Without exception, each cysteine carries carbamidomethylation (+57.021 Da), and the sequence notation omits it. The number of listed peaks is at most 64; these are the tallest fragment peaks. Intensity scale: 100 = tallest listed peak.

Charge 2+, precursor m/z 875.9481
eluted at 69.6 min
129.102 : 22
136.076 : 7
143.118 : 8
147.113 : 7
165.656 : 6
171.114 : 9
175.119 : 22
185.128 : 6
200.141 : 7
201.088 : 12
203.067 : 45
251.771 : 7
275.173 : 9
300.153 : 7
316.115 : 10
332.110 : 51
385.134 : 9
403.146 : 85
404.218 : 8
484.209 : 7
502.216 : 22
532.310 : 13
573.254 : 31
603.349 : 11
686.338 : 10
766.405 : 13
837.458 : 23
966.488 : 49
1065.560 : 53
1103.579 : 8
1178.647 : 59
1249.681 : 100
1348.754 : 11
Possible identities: {"SDEAVALVEAYAKEQK": "firm, 99%"}
Modified residues: none; Theoretical neutral mass: 1749.8785 Da; Precursor error: +1.8 ppm; Bonds covered: 13 of 15; Precursor neutral mass: 1749.882 Da; Order not shown by the fragments: S1-D2, E9-A10
Interpreted peaks: y1-H2O (129.10) | imm Y (136.08) | int(AV-CO) (143.12) | y1 (147.11) | int(AV) (171.11) | int(AL) (185.13) | int(AK) (200.14) | int(EA) (201.09) | b2 (203.07) | y2 (275.17) | int(DEA) (316.12) | b3 (332.11) | b4-H2O (385.13) | b4 (403.15) | y3 (404.22) | b5-H2O (484.21) | b5 (502.22) | y4 (532.31) | b6 (573.25) | y5 (603.35) | b7 (686.34) | y6 (766.41) | y8 (966.49) | y9 (1065.56) | y10 (1178.65) | y11 (1249.68) | y12 (1348.75)

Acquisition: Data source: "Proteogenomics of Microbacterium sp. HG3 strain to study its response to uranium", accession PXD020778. The analysed material came from Microbacterium sp. Conditions of this sample: strain: HG3. Protein digestion was performed with trypsin. Instrument used: Q Exactive HF.